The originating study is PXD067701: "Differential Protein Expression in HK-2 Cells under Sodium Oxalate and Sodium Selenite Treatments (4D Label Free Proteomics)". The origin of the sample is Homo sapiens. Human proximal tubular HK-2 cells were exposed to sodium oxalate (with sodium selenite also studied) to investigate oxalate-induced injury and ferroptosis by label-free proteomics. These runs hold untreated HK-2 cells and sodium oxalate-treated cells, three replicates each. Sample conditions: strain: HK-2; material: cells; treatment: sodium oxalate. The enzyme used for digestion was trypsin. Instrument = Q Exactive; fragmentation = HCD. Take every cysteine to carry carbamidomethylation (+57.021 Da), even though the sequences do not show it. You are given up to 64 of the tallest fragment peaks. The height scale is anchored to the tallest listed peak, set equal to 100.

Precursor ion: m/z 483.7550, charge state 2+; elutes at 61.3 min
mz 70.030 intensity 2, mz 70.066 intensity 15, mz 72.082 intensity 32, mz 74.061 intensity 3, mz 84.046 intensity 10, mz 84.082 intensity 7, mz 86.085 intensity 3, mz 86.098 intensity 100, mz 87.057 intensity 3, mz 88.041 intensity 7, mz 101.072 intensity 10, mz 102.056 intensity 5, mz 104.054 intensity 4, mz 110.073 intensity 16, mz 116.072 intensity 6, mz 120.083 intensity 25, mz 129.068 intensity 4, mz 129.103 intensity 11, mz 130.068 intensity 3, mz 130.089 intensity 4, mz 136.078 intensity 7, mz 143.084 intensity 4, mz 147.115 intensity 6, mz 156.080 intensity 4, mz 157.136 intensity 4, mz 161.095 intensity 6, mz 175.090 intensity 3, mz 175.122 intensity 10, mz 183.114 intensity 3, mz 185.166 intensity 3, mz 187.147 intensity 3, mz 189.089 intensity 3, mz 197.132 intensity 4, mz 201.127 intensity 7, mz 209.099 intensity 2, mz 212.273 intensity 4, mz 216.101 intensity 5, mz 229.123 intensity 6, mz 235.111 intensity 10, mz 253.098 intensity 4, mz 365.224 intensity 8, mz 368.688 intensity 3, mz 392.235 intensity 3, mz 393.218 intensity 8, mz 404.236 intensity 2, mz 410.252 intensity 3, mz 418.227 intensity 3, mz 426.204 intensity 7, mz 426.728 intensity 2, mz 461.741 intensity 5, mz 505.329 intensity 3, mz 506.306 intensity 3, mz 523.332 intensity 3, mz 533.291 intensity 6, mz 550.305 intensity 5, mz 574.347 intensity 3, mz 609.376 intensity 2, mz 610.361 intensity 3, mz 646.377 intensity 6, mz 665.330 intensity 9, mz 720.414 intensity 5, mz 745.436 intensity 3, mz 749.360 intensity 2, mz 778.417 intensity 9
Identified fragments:
y1 175.122
y4 550.305
y5 665.330
y6 778.417
b2 189.089
a2 161.095
imm(T) 74.061
imm(L/I) 86.098
imm(D) 88.041
imm(F) 120.083
Rank 1: STLDDLFR
Reliability: low, 55%
Lower-ranked matches: nothing close
Observed mass: 965.495 Da